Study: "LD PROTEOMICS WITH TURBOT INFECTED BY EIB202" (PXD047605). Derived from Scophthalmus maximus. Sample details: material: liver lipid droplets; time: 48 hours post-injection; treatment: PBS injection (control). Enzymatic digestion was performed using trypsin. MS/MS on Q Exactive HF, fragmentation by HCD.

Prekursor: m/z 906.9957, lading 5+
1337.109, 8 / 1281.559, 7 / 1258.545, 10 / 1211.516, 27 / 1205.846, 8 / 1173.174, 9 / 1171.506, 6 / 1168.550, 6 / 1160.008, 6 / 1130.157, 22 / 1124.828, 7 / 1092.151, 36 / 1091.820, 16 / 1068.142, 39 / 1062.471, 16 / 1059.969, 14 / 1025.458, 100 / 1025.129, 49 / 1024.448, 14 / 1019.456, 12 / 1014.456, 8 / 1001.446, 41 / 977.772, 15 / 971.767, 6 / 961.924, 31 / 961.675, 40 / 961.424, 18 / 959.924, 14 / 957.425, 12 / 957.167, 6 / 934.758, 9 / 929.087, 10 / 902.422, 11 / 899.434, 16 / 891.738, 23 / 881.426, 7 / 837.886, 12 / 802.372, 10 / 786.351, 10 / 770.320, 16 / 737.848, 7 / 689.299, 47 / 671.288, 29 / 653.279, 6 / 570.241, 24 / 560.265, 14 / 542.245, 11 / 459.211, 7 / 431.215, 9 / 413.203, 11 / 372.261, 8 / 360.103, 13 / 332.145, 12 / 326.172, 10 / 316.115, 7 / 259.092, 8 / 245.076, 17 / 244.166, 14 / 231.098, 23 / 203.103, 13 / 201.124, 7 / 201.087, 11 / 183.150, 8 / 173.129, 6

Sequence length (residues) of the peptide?
A total of 40 residues.

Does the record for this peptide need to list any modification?
Modifications to report: none.

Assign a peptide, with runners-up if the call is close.
TETVEEPIDEDAEAAEEPEKEAAEDEAEVEEEEEDKDKPK - high

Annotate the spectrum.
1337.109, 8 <y23^2+> / 1281.559, 7 <y34^3+> / 1258.545, 10 <b11> / 1211.516, 27 <y32^3+> / 1205.846, 8 <?> / 1173.174, 9 <y31^3+> / 1171.506, 6 <b21^2+> / 1168.550, 6 <?> / 1160.008, 6 <y20^2+> / 1130.157, 22 <y30^3+> / 1124.828, 7 <?> / 1092.151, 36 <y29^3+ isotope> / 1091.820, 16 <y29^3+> / 1068.142, 39 <y28^3+> / 1062.471, 16 <?> / 1059.969, 14 <y18^2+> / 1025.458, 100 <y27^3+ isotope> / 1025.129, 49 <y27^3+> / 1024.448, 14 <y17^2+> / 1019.456, 12 <?> / 1014.456, 8 <b9> / 1001.446, 41 <y26^3+> / 977.772, 15 <y25^3+> / 971.767, 6 <?> / 961.924, 31 <?> / 961.675, 40 <?> / 961.424, 18 <?> / 959.924, 14 <y16^2+> / 957.425, 12 <?> / 957.167, 6 <?> / 934.758, 9 <y24^3+> / 929.087, 10 <?> / 902.422, 11 <y15^2+> / 899.434, 16 <b8> / 891.738, 23 <y23^3+> / 881.426, 7 <b8-18> / 837.886, 12 <y14^2+> / 802.372, 10 <y13^2+> / 786.351, 10 <b7> / 770.320, 16 <?> / 737.848, 7 <y12^2+> / 689.299, 47 <b6> / 671.288, 29 <b6-18> / 653.279, 6 <?> / 570.241, 24 <int(PIDED)> / 560.265, 14 <b5> / 542.245, 11 <b5-18> / 459.211, 7 <y11^3+> / 431.215, 9 <b4> / 413.203, 11 <b4-18> / 372.261, 8 <y3> / 360.103, 13 <int(DED)> / 332.145, 12 <b3> / 326.172, 10 <int(PID)> / 316.115, 7 <int(EDA)> / 259.092, 8 <int(EE)> / 245.076, 17 <int(DE)> / 244.166, 14 <y2> / 231.098, 23 <b2> / 203.103, 13 <a2> / 201.124, 7 <int(TV)> / 201.087, 11 <int(AE)> / 183.150, 8 <?> / 173.129, 6 <int(TV-28)>

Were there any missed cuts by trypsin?
2 missed: after K20 and K36.

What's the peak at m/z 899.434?
m/z 899.434 is labelled b8, which refers to the first 8 residues (TETVEEPI), charge 1+.

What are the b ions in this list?
b2, b3, b4, b5, b6, b7, b8, b9, b11 and b21.